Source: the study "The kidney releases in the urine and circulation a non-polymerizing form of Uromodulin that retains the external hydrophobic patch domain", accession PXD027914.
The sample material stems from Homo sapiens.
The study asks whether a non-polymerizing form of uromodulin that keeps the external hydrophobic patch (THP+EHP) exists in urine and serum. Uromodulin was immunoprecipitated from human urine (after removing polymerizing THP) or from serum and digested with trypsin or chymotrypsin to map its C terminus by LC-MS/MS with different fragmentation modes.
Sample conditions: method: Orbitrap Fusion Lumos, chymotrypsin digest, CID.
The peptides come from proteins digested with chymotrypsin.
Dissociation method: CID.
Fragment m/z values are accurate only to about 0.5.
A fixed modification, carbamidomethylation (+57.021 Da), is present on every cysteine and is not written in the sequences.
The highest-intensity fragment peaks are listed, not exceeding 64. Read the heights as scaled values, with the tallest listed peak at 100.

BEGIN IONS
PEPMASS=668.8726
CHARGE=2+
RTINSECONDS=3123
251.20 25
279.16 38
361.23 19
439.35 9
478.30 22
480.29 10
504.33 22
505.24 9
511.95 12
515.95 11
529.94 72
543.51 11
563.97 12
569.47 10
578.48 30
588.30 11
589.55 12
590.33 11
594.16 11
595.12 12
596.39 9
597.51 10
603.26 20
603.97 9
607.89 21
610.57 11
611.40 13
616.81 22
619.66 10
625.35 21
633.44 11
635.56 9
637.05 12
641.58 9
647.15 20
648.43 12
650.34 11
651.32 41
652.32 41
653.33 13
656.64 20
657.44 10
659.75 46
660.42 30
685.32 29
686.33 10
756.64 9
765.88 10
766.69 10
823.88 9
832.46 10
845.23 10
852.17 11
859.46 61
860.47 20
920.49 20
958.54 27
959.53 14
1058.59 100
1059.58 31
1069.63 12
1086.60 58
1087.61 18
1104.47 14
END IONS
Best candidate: HLQVPERVVPY - firm
Mods: none
Elemental formula: C62H97N17O16
Error: +0.5 ppm
Matched intensity: 41%
Bond coverage: 5 of 10
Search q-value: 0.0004
Protein: Basement membrane-specific heparan sulfate proteoglycan core protein (HSPG2, P98160)
Taxon: Homo sapiens
Cleavage: one end was not made by the enzyme
Peak identities:
b2: 251.20
y2: 279.16
b3-H2O: 361.23
b4: 478.30
b9^2: 529.94
y5: 633.44
precursor-H2O^2: 659.75
y7: 859.46
y8: 958.54
b9: 1058.59
b9 13C: 1059.58
y9: 1086.60
y9 13C: 1087.61